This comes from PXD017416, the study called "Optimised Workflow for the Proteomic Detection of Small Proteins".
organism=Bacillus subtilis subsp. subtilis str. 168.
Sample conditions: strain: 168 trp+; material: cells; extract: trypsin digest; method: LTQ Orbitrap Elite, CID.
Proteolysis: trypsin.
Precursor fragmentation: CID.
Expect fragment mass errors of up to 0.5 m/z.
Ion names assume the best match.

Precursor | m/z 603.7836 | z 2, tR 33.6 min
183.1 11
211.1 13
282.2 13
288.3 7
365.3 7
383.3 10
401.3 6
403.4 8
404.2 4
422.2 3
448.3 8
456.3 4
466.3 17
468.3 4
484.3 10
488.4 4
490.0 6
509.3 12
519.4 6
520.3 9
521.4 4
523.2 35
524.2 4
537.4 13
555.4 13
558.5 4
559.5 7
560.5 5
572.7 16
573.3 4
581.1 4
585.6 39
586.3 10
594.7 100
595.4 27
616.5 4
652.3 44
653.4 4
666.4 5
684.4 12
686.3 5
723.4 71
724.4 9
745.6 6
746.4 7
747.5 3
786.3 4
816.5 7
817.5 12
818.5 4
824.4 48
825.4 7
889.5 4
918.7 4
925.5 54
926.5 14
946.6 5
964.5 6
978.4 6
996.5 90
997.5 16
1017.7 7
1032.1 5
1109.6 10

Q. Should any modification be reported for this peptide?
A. Yes (carbamidomethylation on C9).

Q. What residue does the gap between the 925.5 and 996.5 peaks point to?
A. Subtraction gives 71.0, which matches the residue mass of alanine (A) (71.0).

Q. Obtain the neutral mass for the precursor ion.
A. Evaluating 2 × (m/z − 1.00728) gives 1205.553 Da.

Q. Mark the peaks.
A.
| m/z | ion |
|---|---|
| 523.2 | y_4 |
| 652.3 | y_5 +E |
| 723.4 | y_6 +A |
| 824.4 | y_7 +T |
| 925.5 | y_8 +T |
| 996.5 | y_9 +A |
| 1109.6 | y_10 +L |
| 211.1 | b_2 +PL |
| 282.2 | b_3 +A |
| 383.3 | b_4 +T |
| 484.3 | b_5 +T |
| 684.4 | b_7 +AE |
| 288.3 | y_2-H2O |
| 448.3 | y_3-H2O |
| 365.3 | b_4-H2O |
| 537.4 | b_6-H2O |
| 666.4 | b_7-H2O |
| 183.1 | a_2 |
| 456.3 | a_5 |
| 466.3 | y_3 or b_5-H2O |
| 555.4 | b_6 or y_10^2+ |
| 594.7 | precursor-H2O^2+ |
| 524.2 | y_4 isotope |
| 653.4 | y_5 isotope |
| 724.4 | y_6 isotope |
| 825.4 | y_7 isotope |
| 926.5 | y_8 isotope |
| 997.5 | y_9 isotope |

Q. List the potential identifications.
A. PLATTAEGC(+57.02)MR
Match confidence: very high

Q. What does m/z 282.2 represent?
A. Peak m/z 282.2 -> b_3: the first 3 residues (PLA), charge 1+.